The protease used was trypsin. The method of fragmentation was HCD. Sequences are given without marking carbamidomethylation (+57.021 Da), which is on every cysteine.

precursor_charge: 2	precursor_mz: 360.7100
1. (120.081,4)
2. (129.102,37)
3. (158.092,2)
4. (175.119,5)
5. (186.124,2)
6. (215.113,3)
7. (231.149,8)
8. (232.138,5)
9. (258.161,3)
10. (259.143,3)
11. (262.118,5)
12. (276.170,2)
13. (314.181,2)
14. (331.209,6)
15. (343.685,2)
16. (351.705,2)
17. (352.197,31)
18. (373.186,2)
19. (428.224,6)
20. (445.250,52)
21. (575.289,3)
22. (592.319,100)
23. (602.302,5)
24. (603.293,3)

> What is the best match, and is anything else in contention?
KFNVGR
Confidence: confident
Other contenders: none in contention

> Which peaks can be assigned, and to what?
175.119,y1
232.138,y2
331.209,y3
445.250,y4
592.319,y5
276.170,b2
158.092,y1-NH3
215.113,y2-NH3
314.181,y3-NH3
428.224,y4-NH3
575.289,y5-NH3
258.161,b2-H2O
259.143,b2-NH3
373.186,b3-NH3
351.705,precursor-H2O++
352.197,precursor-NH3++
262.118,internal FN
120.081,F immonium

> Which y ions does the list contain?
y1, y2, y3, y4 and y5.

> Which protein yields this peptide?
Retinaldehyde-binding protein 1 (RLBP1, P12271), residues 104 to 109.